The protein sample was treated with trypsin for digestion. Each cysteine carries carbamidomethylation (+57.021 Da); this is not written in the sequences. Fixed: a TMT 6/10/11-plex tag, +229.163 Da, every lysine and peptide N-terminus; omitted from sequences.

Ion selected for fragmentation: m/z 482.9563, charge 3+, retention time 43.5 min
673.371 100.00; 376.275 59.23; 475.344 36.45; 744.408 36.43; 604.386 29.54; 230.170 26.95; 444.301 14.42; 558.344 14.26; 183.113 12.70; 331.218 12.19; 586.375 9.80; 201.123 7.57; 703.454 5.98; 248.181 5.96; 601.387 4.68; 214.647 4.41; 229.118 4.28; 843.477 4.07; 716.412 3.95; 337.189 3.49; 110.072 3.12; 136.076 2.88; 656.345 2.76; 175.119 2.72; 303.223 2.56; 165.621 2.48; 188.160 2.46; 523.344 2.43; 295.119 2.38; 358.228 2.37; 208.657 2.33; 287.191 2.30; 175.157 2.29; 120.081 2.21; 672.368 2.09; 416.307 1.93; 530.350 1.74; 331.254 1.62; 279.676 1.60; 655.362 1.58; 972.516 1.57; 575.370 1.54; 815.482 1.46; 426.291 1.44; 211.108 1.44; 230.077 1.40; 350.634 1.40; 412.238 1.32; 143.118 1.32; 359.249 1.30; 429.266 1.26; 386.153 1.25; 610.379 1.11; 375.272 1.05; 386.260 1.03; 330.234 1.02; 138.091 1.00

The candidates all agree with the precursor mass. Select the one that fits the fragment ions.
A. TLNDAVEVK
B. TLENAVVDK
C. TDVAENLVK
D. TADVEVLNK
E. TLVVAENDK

A, sequence TLNDAVEVK. Matching the b and y ions to the spectrum gives 11 for A, 3 for B, 4 for C, 2 for D and 3 for E.

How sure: 99%
Identified fragments:
y1: 376.275
y2: 475.344
y3: 604.386
y4: 703.454
b1: 331.218
b2: 444.301
b3: 558.344
b4: 673.371
b5: 744.408
b6: 843.477
b7: 972.516
y1-17: 359.249
y3-18: 586.375
b2-18: 426.291
b4-18: 655.362
b4-17: 656.345
a1: 303.223
a2: 416.307
a3: 530.350
a5: 716.412
a6: 815.482
VE-28 internal: 201.123
VE-18 internal: 211.108
VE internal: 229.118
ND internal: 230.077
tag ion: 230.170